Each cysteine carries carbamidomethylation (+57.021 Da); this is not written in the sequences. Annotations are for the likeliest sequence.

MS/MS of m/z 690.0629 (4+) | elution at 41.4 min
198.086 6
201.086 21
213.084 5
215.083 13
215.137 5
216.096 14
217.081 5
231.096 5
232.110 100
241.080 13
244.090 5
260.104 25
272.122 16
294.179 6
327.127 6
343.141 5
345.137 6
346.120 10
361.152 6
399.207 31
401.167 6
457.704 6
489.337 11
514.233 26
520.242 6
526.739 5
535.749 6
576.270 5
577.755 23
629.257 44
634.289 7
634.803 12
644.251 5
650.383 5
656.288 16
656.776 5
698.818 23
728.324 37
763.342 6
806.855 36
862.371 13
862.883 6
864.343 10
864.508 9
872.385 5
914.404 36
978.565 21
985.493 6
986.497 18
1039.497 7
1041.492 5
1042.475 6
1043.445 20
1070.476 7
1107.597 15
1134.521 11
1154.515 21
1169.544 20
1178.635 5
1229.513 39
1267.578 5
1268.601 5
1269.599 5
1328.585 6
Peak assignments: 213.084 is TE-H2O internal, 231.096 is TE internal, 232.110 is a_2, 260.104 is b_2, 343.141 is b_3-H2O, 361.152 is b_3, 399.207 is y_3, 457.704 is y_7²⁺, 514.233 is y_4, 629.257 is y_5, 656.288 is b_12-H2O²⁺, 656.776 is b_12-NH3²⁺, 728.324 is y_6, 914.404 is y_7, 1041.492 is y_18²⁺, 1043.445 is y_8, 1229.513 is y_10, 1328.585 is y_11
Sequence: CVTEGQGDRQPTVVGEEWVDDHSR with an M+1 precursor - 0.85 / something unlisted - 0.15
Modifications: only the fixed ones | Elemental formula: C113H174N36O43S | Calculated monoisotopic mass: 2755.2256 Da | Cleavages seen: 11 of 23 | Protein match: Cornulin (CRNN, Q9UBG3) | Protein's organism: Homo sapiens | Neutral mass: 2756.222 Da (M+1 peak)

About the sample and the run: The sample under study is from Homo sapiens. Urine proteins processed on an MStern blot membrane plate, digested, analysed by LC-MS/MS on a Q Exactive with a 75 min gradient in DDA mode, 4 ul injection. Conditions of this sample: material: urine; method: MStern blot, Q Exactive, 75 min gradient, DDA. Proteins were proteolysed with trypsin. Tandem mass spectra were obtained by HCD.